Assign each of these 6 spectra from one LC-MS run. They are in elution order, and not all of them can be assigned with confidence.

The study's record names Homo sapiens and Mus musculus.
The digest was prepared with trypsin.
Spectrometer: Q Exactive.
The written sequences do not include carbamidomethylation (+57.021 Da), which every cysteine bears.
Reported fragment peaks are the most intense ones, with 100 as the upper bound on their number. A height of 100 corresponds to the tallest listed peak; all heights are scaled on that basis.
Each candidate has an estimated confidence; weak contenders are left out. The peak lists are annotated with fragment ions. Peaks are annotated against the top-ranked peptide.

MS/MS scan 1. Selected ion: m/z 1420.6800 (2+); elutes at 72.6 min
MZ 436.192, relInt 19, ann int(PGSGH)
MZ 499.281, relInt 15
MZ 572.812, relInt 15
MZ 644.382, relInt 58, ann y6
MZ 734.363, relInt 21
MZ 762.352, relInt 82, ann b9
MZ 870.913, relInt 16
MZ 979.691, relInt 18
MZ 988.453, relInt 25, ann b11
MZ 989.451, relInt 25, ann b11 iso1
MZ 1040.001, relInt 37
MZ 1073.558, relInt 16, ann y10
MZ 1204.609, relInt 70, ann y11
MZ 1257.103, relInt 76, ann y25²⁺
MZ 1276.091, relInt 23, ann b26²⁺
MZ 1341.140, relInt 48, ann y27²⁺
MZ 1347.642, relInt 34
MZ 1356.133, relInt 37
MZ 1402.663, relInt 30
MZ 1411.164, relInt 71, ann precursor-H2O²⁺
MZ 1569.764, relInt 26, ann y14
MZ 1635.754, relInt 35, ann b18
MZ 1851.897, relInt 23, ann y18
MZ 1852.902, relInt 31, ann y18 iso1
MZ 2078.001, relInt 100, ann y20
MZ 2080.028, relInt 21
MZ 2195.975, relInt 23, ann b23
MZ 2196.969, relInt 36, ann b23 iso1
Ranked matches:
* ASPAPGSGHPEGPGAHLDMNSLDRAQAAK picked at isotope +1: 90%
Chemical formula: C118H187N39O41S
Protein match: Mitochondrial import receptor subunit TOM70 (TOMM70, O94826)
Observed mass: 2839.345 Da (M+1 peak)

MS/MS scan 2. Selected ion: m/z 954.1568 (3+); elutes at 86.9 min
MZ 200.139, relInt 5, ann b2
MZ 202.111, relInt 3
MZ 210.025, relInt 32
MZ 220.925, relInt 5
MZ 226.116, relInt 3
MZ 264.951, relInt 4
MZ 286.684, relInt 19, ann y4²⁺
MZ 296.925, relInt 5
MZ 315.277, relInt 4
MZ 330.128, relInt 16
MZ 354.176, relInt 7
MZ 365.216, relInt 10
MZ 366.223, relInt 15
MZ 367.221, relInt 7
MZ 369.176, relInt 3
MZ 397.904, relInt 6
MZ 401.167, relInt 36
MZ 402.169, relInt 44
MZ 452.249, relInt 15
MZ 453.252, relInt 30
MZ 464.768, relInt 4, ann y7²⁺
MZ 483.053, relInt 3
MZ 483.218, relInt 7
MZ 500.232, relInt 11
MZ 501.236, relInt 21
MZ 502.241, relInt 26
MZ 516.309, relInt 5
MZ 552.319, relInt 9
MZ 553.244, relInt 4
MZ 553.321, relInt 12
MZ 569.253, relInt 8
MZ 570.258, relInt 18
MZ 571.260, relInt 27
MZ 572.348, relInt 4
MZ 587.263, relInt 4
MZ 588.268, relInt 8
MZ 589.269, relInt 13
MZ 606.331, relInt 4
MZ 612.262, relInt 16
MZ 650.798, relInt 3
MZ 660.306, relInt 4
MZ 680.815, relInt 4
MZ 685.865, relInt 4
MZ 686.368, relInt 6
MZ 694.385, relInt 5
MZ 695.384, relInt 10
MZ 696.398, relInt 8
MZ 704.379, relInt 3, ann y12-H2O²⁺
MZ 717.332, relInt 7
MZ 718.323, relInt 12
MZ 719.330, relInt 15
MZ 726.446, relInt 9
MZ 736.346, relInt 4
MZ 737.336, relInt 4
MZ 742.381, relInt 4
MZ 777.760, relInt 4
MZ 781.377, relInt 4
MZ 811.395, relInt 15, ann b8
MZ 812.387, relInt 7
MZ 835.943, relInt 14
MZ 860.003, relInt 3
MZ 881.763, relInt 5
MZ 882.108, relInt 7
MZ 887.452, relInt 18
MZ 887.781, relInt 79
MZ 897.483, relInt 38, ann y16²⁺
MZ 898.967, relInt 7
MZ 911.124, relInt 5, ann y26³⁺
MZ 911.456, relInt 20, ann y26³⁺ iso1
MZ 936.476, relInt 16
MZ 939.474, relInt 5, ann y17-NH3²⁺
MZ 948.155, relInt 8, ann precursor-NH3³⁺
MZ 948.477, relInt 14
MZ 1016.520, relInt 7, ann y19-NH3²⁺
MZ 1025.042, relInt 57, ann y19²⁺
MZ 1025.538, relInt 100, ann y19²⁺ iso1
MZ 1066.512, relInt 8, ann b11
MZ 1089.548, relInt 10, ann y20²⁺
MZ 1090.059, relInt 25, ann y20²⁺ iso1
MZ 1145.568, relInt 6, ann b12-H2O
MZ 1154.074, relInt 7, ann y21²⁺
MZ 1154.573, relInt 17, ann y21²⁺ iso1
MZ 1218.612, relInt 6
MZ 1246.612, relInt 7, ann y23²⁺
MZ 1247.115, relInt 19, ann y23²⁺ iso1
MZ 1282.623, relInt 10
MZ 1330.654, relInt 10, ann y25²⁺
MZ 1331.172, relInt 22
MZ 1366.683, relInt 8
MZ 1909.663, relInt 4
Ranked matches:
* KAPAGQEEPGTPPSSPLSAEQLDRIQR picked at isotope +1: 50%
* KAPAGQEEPGTPPSSPLSAEQ(deam)LDRIQR: 15%
* KAPAGQ(deam)EEPGTPPSSPLSAEQLDRIQR: 5%
* something else: 30%
Observed mass: 2859.449 Da (M+1 peak)

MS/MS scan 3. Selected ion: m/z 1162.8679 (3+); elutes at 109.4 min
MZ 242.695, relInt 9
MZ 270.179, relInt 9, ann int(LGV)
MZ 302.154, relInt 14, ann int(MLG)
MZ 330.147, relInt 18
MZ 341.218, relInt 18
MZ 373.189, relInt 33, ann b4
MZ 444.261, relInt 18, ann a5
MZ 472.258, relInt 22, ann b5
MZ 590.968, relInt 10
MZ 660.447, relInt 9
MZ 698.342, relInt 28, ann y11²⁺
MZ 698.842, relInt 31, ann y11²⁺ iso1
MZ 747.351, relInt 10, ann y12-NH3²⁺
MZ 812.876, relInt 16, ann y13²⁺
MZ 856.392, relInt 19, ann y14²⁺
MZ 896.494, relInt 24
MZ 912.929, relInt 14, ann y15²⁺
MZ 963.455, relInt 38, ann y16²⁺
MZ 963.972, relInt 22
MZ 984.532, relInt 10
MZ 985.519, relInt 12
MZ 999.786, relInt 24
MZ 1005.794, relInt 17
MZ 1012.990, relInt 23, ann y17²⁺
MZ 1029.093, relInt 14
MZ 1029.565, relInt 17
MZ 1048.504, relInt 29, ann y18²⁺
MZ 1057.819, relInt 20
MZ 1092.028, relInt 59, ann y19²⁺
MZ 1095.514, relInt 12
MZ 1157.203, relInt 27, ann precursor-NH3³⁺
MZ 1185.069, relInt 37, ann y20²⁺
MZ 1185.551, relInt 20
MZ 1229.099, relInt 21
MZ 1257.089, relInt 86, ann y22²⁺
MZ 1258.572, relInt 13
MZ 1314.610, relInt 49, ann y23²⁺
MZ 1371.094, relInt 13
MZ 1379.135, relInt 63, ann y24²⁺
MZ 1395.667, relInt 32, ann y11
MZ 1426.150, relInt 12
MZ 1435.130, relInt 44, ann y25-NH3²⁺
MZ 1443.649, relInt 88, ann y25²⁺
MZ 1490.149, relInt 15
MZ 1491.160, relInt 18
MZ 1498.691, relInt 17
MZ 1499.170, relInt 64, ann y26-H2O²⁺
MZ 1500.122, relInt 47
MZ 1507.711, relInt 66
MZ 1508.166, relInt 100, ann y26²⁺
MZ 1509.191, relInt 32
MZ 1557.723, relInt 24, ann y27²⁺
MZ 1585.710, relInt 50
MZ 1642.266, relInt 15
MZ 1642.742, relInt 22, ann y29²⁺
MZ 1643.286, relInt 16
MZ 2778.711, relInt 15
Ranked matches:
* AMLGVQ(deam)EEDGSWSAVTLSNDHNAQNERELER: 50%
* AMLGVQEEDGSWSAVTLSNDHNAQNERELER picked at isotope +1: 45%
Deamidation and a 13C precursor both add about 1 Da.
Observed mass: 3485.582 Da

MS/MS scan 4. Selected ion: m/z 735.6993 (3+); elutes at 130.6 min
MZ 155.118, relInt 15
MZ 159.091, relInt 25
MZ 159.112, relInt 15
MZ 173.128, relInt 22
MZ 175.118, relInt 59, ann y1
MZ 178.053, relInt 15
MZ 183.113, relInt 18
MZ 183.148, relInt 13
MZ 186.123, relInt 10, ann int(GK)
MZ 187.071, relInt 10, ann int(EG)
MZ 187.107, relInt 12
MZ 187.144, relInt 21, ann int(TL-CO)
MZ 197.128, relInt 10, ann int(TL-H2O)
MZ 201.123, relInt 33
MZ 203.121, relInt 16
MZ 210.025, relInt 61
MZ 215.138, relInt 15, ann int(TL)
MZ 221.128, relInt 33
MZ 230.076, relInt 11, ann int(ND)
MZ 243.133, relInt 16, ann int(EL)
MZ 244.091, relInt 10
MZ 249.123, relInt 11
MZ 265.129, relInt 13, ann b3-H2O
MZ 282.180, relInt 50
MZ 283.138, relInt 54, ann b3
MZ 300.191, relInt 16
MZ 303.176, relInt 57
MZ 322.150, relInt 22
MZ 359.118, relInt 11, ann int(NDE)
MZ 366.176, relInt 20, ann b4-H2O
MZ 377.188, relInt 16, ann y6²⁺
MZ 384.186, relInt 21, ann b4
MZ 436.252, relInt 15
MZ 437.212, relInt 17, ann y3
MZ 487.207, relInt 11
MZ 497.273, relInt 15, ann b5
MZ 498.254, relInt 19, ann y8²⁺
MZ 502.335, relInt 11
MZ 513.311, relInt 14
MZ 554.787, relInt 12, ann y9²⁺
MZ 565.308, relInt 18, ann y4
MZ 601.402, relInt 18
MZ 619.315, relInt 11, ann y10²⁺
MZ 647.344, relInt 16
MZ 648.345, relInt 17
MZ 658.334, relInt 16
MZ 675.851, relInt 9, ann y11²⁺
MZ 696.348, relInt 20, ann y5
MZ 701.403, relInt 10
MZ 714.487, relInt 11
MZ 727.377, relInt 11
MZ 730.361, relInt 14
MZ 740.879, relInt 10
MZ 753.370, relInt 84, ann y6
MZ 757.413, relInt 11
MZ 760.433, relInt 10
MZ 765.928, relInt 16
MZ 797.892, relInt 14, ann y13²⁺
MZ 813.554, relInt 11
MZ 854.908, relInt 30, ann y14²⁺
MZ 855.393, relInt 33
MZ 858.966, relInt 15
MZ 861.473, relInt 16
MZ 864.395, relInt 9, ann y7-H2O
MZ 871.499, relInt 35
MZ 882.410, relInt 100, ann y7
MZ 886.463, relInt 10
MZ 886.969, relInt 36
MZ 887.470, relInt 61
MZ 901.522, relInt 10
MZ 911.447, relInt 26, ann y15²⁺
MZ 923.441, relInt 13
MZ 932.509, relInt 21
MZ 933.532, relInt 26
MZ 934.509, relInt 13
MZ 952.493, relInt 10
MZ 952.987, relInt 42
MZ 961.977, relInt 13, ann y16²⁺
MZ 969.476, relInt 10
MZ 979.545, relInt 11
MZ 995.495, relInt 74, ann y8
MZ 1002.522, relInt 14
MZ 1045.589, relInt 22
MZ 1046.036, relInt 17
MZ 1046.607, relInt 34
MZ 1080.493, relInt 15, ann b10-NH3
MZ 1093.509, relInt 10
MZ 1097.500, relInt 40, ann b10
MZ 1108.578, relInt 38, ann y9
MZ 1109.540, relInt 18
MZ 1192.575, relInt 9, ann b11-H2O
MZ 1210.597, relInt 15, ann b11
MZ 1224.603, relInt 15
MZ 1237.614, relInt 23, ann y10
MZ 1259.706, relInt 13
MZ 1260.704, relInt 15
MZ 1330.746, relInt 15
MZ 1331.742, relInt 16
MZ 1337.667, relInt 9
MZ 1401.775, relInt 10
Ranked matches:
* D(-h2o)GKTLNDELEIIEGMKFDR: 85%
* something else: 15%
Chemical formula: C95H153N25O33S
Precursor mass error: -1.0 ppm
Observed mass: 2204.076 Da

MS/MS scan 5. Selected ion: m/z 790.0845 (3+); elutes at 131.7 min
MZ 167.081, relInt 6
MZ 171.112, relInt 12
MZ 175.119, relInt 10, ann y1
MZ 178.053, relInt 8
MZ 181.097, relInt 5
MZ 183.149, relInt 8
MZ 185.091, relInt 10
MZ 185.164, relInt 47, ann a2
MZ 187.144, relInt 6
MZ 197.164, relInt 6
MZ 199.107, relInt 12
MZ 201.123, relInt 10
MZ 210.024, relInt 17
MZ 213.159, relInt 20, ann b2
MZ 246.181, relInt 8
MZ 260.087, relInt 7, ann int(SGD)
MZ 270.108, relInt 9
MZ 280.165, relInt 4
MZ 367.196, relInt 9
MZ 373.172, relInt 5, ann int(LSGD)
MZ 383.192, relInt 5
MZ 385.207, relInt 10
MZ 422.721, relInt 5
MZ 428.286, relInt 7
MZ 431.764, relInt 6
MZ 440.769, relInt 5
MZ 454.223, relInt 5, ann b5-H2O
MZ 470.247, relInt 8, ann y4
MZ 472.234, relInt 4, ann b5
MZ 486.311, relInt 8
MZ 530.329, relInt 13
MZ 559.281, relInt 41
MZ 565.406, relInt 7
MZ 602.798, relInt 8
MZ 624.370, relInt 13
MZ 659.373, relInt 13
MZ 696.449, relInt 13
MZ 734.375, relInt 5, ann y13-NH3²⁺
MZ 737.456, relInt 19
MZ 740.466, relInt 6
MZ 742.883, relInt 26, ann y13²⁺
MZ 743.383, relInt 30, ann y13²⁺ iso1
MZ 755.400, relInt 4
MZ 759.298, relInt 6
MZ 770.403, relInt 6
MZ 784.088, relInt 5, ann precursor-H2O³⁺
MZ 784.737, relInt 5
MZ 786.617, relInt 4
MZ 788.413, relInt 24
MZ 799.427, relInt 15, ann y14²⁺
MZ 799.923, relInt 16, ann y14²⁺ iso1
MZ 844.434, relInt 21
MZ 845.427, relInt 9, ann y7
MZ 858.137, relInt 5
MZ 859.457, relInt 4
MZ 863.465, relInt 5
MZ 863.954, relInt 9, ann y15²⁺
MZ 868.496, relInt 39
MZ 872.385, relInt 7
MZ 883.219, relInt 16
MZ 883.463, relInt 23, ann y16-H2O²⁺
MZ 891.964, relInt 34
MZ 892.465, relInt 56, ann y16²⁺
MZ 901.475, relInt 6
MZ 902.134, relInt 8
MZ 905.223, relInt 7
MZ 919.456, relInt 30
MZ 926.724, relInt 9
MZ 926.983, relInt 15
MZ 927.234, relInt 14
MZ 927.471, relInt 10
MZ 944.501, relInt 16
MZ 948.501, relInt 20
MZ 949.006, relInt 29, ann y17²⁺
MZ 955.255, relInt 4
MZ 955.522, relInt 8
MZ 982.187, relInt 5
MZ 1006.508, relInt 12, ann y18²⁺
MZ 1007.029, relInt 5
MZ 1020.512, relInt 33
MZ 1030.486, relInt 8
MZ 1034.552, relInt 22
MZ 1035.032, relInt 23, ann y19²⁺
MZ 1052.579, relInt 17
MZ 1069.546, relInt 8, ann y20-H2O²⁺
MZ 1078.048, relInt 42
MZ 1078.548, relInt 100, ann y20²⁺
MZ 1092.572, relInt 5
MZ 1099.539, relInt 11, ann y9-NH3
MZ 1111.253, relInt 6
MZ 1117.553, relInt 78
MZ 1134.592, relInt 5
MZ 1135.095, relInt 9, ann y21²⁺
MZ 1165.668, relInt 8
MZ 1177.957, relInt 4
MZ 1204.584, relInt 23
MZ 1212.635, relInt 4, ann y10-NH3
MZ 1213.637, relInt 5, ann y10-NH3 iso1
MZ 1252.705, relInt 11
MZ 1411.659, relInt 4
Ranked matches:
* VLSGDLGQ(deam)LPTGIRDFVEHSAR: 65%
* VLSGDLGQLPTGIR(cit)DFVEHSAR: 5%
* something else: 30%
The site of the modification is ambiguous.
Observed mass: 2367.232 Da

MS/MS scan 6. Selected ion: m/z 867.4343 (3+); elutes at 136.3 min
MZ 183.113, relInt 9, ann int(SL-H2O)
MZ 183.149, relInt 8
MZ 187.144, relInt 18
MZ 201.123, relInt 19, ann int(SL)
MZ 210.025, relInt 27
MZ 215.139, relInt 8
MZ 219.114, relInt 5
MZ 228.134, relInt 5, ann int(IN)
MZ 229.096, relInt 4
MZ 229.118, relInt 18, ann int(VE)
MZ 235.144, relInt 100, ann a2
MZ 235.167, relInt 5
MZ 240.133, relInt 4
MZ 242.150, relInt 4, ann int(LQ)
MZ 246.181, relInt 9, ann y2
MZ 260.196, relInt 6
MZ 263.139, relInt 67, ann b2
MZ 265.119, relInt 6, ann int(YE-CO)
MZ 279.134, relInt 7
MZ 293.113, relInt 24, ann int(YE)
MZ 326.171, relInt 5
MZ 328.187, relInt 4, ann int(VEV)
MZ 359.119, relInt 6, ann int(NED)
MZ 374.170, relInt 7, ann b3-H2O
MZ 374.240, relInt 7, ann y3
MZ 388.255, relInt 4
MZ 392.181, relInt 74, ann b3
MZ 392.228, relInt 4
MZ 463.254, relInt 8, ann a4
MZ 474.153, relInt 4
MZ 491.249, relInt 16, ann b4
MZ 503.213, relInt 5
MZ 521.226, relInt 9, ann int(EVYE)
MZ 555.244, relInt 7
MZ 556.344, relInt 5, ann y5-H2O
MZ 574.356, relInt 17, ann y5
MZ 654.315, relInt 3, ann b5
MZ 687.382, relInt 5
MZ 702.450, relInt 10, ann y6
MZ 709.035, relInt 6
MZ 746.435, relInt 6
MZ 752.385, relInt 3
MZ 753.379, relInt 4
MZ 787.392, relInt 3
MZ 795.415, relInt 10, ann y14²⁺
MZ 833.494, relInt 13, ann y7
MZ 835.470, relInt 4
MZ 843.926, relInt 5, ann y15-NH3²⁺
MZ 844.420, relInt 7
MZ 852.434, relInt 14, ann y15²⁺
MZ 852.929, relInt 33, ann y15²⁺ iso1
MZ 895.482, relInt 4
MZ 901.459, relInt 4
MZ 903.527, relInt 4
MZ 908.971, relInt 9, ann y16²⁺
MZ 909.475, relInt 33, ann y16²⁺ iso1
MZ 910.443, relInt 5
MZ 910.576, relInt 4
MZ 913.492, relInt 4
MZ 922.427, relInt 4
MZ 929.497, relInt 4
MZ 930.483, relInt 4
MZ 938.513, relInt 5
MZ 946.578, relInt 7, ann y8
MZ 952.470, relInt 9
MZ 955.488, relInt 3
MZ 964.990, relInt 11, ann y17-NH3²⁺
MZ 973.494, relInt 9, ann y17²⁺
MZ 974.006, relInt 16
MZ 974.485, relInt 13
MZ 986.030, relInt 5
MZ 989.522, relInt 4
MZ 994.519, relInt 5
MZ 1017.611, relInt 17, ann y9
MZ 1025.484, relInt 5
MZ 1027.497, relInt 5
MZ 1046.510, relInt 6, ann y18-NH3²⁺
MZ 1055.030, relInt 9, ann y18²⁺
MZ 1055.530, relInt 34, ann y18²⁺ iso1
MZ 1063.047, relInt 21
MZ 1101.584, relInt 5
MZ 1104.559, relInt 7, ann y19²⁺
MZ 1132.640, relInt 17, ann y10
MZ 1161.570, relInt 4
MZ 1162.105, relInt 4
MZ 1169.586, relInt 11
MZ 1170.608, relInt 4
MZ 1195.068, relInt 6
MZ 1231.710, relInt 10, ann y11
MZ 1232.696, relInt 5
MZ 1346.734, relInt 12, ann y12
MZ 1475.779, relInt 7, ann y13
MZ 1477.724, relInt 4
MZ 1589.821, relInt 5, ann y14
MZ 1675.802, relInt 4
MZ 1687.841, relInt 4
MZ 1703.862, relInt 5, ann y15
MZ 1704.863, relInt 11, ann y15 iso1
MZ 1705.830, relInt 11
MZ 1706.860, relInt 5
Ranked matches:
* YVEVYEINNEDVDALMKSLQVK picked at isotope +1: 50%
* YVEVYEIN(deam)NEDVDALMKSLQVK: 35%
* something else: 15%
Deamidation and a 13C precursor both add about 1 Da.
Observed mass: 2599.281 Da (M+1 peak)